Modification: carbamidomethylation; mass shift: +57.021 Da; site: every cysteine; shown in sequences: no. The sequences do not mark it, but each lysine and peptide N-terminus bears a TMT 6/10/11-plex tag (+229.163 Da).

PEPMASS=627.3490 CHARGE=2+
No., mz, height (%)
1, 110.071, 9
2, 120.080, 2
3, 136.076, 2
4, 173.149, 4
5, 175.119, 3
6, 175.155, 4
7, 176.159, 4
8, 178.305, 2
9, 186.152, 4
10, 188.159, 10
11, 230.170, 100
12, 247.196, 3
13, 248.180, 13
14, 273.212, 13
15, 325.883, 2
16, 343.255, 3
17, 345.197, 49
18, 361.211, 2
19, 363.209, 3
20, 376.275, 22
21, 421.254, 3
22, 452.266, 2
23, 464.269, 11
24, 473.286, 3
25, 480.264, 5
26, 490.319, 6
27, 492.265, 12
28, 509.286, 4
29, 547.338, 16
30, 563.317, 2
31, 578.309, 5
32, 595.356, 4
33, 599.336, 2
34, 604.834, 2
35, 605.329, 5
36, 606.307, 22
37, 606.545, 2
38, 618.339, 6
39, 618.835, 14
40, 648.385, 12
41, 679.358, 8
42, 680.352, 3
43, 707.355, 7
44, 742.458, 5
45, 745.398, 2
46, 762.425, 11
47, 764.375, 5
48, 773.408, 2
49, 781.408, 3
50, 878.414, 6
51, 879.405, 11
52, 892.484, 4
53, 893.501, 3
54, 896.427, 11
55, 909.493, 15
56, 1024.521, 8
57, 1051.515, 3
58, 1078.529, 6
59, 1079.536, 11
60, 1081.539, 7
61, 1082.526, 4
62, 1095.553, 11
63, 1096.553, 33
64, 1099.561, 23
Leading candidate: DFNTGNK
Estimated confidence: 99%
Molecular formula: C49[13C]8H90N12[15N]2O17; Calculated mass: 1252.6817 Da; Error: +1.4 ppm; Share of listed intensity explained: 56%; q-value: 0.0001; Organism: Mus musculus; Observed mass: 1252.683 Da; Residues the ladder does not order: none
Annotated peaks:
ion	m/z
y1	376.275
y2	490.319
y3	547.338
y4	648.385
y5	762.425
y6	909.493
b1	345.197
b2	492.265
b3	606.307
b4	707.355
b5	764.375
b6	878.414
y2-NH3	473.286
y5-NH3	745.398
a2	464.269
a3	578.309
a4	679.358
parent-H2O 2+	618.339
parent-NH3 2+	618.835
Imm-F	120.080
whole tag	230.170

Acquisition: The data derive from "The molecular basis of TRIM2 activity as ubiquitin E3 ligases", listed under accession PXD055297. The study covers Homo sapiens and Mus musculus. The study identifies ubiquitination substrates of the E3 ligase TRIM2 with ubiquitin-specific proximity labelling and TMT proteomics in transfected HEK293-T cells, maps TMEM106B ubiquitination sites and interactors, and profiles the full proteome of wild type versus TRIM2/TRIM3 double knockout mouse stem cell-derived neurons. Sample conditions: method: TMT isobaric labelling, high pH reversed-phase fractionation, nanoLC-MS/MS DDA; fraction: fraction 11. Cleaved with trypsin. The data were collected using HCD fragmentation.